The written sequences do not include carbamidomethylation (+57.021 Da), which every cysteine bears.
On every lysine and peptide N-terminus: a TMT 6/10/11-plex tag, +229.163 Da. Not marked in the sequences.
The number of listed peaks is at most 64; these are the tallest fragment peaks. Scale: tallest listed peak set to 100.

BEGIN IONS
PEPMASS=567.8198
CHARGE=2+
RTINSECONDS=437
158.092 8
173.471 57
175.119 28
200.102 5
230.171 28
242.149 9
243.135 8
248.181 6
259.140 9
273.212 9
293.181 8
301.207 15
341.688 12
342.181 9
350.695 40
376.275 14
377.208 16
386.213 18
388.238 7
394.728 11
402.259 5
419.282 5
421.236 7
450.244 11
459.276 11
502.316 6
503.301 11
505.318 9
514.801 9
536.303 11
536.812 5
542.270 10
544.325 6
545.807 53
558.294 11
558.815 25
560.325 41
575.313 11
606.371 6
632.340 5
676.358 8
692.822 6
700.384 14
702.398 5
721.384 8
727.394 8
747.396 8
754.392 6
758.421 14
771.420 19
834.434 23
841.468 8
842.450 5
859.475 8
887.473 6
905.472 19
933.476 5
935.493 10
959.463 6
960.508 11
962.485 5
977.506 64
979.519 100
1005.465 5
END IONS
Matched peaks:
- 175.119: y1
- 377.208: y3
- 575.313: y5
- 676.358: y6
- 747.396: y7
- 834.434: y8
- 301.207: b1
- 388.238: b2
- 459.276: b3
- 560.325: b4
- 758.421: b6
- 859.475: b7
- 960.508: b8
- 158.092: y1-NH3
- 259.140: y2-NH3
- 558.294: y5-NH3
- 841.468: b7-H2O
- 273.212: a1
- 558.815: precursor-H2O++
- 230.171: whole tag
Peptide call: ASATPTTTR 99%
Monoisotopic mass: 1133.6243 Da
Error: +0.6 ppm
Share of listed intensity explained: 32%
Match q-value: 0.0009

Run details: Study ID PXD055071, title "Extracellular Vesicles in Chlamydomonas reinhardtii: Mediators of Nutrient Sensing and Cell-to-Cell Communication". The sample was obtained from Chlamydomonas reinhardtii. Conditions of this sample: material: extracellular vesicles from culture medium. For digestion, trypsin was used. Spectra were recorded on Orbitrap Fusion using HCD fragmentation.